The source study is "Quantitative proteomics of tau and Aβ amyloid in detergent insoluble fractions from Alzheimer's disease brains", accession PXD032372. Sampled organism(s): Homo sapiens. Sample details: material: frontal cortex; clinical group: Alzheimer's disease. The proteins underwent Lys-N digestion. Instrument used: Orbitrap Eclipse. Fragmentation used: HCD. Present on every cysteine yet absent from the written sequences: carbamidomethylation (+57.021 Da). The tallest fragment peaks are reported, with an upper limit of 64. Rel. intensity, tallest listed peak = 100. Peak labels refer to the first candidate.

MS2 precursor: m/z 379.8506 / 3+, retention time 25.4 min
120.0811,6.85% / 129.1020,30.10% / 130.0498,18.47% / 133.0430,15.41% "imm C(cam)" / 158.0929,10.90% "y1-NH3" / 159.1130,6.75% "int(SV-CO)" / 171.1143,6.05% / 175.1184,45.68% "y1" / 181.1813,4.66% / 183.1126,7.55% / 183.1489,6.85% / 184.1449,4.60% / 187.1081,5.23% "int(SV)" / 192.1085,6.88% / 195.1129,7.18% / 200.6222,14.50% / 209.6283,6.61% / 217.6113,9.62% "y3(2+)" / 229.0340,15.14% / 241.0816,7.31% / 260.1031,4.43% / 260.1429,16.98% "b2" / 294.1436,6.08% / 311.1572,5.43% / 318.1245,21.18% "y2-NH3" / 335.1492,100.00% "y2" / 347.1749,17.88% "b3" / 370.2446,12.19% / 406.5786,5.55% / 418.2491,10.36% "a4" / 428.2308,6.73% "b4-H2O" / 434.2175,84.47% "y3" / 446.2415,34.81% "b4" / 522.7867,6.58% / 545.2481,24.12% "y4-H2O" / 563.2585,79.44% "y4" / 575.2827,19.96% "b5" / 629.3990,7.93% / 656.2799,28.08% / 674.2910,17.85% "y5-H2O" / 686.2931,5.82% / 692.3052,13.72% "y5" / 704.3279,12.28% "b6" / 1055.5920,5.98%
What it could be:
#1 KMSVEEVCR, probability 99%
Chemical formula: C45H80N14O16S2
Calculated monoisotopic mass: 1136.5318 Da
Matched intensity: 71%
Measured neutral mass: 1136.530 Da
Order not fixed by the main ion series: K1-M2